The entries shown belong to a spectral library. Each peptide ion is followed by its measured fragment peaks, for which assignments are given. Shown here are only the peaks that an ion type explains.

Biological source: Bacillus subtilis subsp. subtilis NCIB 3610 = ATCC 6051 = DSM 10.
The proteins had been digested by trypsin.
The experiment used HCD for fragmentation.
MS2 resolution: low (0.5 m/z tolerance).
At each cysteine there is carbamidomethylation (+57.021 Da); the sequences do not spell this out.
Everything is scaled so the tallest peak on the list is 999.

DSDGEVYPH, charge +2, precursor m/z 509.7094
203.07[164] b2+
235.14[325] y2-H2O+
253.11[999] y2+
300.09[148] b3-H2O+
318.09[55] b3+
416.05[294] y3+
417.12[55] y3+ isotope
486.00[57] b5-H2O+
500.66[146] prec-H2O++
515.17[173] y4+
516.17[64] y4+ isotope
585.12[57] b6-H2O+
644.24[86] y5+
701.20[193] y6+
702.27[76] y6+ isotope
816.27[139] y7+
817.21[54] y7+ isotope
Conf.: 99%

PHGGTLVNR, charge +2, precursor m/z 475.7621
207.16[130] a2+
217.08[37] b2-H2O+
235.17[466] b2+
272.16[58] y2-NH3+
289.19[26] y2+
292.18[29] b3+
371.14[24] y3-NH3+
388.17[34] y3+
418.37[113] y8-H2O++
427.40[827] y8++
466.87[160] prec-H2O++
501.24[40] y4+
602.26[24] y5+
659.32[184] y6+
660.50[27] y6+ isotope
716.31[999] y7+
717.48[210] y7+ isotope
853.39[96] y8+
854.46[17] y8+ isotope
Conf.: 99%

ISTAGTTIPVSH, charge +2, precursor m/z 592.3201
201.07[89] b2+
243.06[355] y2+
284.12[266] b3-H2O+
342.10[48] y3+
373.05[57] b4+
421.15[70] y4-H2O+
439.13[999] y4+
440.13[154] y4+ isotope
483.16[101] y10-H2O++
552.14[84] y5+
653.24[109] y6+
754.28[105] y7+
793.30[57] y8-H2O+
811.32[230] y8+
812.41[64] y8+ isotope
882.35[96] y9+
883.36[50] y9+ isotope
983.43[71] y10+
1070.45[58] y11+
1071.43[40] y11+ isotope
Conf.: 99%

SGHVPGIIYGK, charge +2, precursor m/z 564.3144
204.15[183] y2+
254.06[55] a3+
264.10[177] b3-H2O+
268.18[200] b6++
282.10[999] b3+
353.15[271] a4+
367.17[324] y3+
368.36[40] y3+ isotope
381.11[487] b4+
382.09[56] b4+ isotope
535.25[41] b6+
648.27[65] b7+
650.33[38] y6+
747.36[731] y7+
748.40[216] y7+ isotope
761.40[53] b8+
846.53[103] y8+
847.60[35] y8+ isotope
Conf.: 99%

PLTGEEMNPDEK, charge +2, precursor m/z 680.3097
211.21[815] b2+
258.14[412] y2-H2O+
276.11[476] y2+
312.14[243] b3+
480.17[150] b5-H2O+
488.16[999] y4+
498.06[139] b5+
733.28[208] y6+
1048.38[355] y9+
1049.39[144] y9+ isotope
1149.44[742] y10+
1150.47[505] y10+ isotope
Conf.: 99%

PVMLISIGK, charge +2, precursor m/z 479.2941
204.28[182] y2+
317.36[117] y3+
328.37[173] b3+
404.49[292] y4+
413.45[64] a4+
441.27[87] b4+
442.37[12] b4+ isotope
517.34[194] y5+
518.38[28] y5+ isotope
554.31[25] b5+
623.34[30] b6-H2O+
630.34[234] y6+
631.37[42] y6+ isotope
641.35[25] b6+
761.63[999] y7+
860.44[262] y8+
861.48[86] y8+ isotope
Conf.: 90%
Alternatives: PVMLLSIGK [5%]